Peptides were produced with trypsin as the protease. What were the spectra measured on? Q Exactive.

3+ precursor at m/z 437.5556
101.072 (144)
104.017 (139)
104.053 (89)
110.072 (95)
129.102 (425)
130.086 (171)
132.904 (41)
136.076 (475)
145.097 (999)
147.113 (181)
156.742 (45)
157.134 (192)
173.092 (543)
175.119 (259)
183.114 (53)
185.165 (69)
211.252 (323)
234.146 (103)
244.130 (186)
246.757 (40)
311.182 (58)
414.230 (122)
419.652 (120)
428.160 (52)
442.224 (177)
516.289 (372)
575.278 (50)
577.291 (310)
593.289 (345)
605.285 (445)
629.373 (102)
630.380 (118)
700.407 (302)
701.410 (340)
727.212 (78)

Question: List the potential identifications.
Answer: RPGMYIGSTNSK
Confidence in the match: very high
Alternatives: none found

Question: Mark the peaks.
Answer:
- Imm-M, 104.05
- y1-H2O, 129.10
- y1-NH3, 130.09
- Imm-Y, 136.08
- y1, 147.11
- y2, 234.15
- b3, 311.18
- a4, 414.23
- b4, 442.22
- y6-H2O, 575.28
- a5, 577.29
- y6, 593.29
- b5, 605.29

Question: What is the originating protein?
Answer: DNA gyrase subunit B (gyrB, P05652), residues 25 to 36.

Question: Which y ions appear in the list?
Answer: y1, y2 and y6.

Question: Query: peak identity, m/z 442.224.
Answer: Peak at m/z 442.224, assigned b4: the first 4 residues (RPGM), charge 1+.